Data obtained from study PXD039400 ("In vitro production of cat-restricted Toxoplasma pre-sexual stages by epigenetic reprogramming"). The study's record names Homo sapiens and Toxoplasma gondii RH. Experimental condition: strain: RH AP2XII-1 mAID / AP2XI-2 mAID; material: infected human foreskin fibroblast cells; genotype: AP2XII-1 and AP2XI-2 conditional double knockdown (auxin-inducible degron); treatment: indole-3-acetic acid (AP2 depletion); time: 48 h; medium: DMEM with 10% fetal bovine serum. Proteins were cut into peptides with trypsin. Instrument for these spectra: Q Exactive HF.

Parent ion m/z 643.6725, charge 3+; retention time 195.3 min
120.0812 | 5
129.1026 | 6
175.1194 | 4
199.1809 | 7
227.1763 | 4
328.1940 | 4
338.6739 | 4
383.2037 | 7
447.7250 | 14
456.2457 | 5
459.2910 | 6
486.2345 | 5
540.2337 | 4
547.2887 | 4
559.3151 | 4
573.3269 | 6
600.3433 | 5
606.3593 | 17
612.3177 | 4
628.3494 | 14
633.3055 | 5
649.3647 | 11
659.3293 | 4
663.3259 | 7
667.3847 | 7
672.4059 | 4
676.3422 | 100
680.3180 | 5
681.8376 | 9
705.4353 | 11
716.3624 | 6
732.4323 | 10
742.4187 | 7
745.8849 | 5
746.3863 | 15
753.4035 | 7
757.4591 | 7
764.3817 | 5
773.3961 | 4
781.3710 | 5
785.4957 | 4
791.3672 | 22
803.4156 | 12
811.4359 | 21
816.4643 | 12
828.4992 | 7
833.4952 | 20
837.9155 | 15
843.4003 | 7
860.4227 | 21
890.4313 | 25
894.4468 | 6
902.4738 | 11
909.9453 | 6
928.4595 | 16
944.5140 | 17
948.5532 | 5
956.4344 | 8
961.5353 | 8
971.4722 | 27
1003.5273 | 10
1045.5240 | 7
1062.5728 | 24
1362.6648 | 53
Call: AALIEAAQASLVDPQEFR
Confidence: good, 90%
Modifications: none | Formula: C85H137N23O28 | Mass error: -2.4 ppm | Bond coverage: 6 of 17 | Measured neutral mass: 1927.996 Da | Stretches of unproven order: A1-E5, A6-S10, P14-F17
Peak labels:
676.3422 → y(5)
890.4313 → y(7)
791.3672 → y(6)
1003.5273 → y(8)
716.3624 → y(13)++
120.0812 → Imm-F
338.6739 → y(5)++
175.1194 → y(1)